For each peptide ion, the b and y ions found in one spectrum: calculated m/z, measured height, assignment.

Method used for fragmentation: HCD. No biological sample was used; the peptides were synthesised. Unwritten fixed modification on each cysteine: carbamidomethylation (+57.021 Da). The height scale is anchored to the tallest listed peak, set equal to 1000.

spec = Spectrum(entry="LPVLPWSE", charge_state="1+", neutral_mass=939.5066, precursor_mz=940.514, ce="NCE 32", peak_mz=[211.144,310.213,421.172,423.297,518.225,520.349,631.309,827.430], y=[270,810,100,250,1000,60,220,40], ion=["b2","b3","y3","b4","y4","b5","y5","y7"])

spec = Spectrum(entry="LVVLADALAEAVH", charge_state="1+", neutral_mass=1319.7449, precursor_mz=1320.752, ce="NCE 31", peak_mz=[156.077,213.160,255.145,312.228,326.182,425.312,455.225,496.349,526.262,611.376,639.346,682.413,710.383,795.497,825.410,866.535,995.577,1009.531,1066.614,1108.600,1165.683], y=[490,200,190,360,260,190,280,240,480,350,230,1000,310,500,120,420,350,70,250,50,60], ion=["y1","b2","y2","b3","y3","b4","y4","b5","y5","b6","y6","b7","y7","b8","y8","b9","b10","y10","b11","y11","b12"])

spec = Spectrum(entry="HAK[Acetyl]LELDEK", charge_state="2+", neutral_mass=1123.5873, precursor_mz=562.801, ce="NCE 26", peak_mz=[147.113,209.103,276.155,379.209,391.182,492.293,494.271,504.266,621.336,633.309,734.420,746.393,849.446,916.499,978.489,987.536], y=[200,370,710,120,80,120,10,120,230,70,130,170,1000,430,270,380], ion=["y1","b2","y2","b3","y3","b4","y8²⁺","y4","b5","y5","b6","y6","b7","y7","b8","y8"])